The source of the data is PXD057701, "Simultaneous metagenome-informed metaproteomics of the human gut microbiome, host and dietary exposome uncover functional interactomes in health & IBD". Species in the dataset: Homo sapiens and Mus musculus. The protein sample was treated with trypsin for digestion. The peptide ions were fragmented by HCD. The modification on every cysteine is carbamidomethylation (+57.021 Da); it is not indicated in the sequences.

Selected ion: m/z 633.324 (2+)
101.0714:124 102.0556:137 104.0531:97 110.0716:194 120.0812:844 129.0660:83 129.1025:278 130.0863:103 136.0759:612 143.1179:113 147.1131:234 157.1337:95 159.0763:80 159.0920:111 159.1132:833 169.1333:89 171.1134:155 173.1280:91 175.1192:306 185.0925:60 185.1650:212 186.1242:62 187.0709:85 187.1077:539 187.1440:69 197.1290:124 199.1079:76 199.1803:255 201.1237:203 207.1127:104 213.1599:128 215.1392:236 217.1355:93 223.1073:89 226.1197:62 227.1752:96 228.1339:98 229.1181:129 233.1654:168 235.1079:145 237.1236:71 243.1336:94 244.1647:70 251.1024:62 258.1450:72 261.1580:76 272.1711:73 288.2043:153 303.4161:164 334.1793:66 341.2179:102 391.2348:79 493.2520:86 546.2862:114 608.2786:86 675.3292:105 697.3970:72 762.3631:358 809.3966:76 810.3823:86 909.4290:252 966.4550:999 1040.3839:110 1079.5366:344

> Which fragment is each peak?
imm(E) 102.0556
imm(F) 120.0812
internal IG-CO 143.1179
a2 159.1132
internal IG 171.1134
y1 175.1192
internal VI-CO 185.1650
b2 187.1077
internal FS-CO 207.1127
internal VI 213.1599
internal EI-CO 215.1392
internal FS 235.1079
internal EI 243.1336
y2 288.2043
y4 546.2862
y5 675.3292
y6 762.3631
y7 909.4290
y8 966.4550
y9 1079.5366

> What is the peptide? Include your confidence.
- SVIGFSEEEIR: 99%